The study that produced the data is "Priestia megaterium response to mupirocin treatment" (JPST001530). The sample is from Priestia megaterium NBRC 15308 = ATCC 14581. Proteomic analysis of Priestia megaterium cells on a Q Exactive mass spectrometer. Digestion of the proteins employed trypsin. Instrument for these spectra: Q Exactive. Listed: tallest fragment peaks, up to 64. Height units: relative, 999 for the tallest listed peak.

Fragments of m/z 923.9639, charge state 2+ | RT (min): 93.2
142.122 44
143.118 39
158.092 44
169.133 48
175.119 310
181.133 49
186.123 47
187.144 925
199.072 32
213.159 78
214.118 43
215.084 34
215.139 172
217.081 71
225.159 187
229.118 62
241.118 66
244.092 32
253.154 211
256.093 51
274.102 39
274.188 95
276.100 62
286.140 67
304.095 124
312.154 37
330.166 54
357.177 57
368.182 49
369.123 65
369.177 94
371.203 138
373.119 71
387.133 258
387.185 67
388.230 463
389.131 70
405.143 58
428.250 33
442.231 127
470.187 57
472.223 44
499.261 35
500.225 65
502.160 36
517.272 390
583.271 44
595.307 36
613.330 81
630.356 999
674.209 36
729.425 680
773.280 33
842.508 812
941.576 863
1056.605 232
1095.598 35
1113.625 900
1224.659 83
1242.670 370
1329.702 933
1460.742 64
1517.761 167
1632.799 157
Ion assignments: {"y1 +R": 175.119, "y2 +V": 274.188, "y3 +N": 388.230, "y4 +E": 517.272, "y5 +L": 630.356, "y6 +V": 729.425, "y7 +L": 842.508, "y8 +V": 941.576, "y9 +D": 1056.605, "y10 +G": 1113.625, "y11 +E": 1242.670, "y12 +S": 1329.702, "y13 +M": 1460.742, "y14 +G": 1517.761, "y15 +D": 1632.799, "b2 +TI": 215.139, "b3 +D": 330.166, "b4 +G": 387.185, "y1-NH3": 158.092, "y3-NH3": 371.203, "y4-H2O": 499.261, "y5-NH3": 613.330, "y11-H2O": 1224.659, "b3-H2O": 312.154, "b4-H2O": 369.177, "a2": 187.144, "internal-NV-CO": 186.123, "internal-SE-H2O": 199.072, "internal-VL": 213.159, "internal-NV": 214.118, "internal-SE": 217.081, "internal-ID": 229.118, "internal-EN": 244.092, "internal-SEG-H2O": 256.093, "internal-SEG": 274.102, "internal-GMS": 276.100, "internal-IDG": 286.140, "internal-DGM": 304.095, "internal-LEN": 357.177, "internal-SEGD": 389.131, "internal-GMSE": 405.143}
Candidate: TIDGMSEGDVLVLENVR
ID confidence: very high, 99%
Next best: none
Modifications: none; Elemental formula: C77H131N21O29S; Explained intensity: 86%; Cleavages seen: 15 of 16; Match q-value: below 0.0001; Taxon: Priestia megaterium; Stretches of unproven order: T1-I2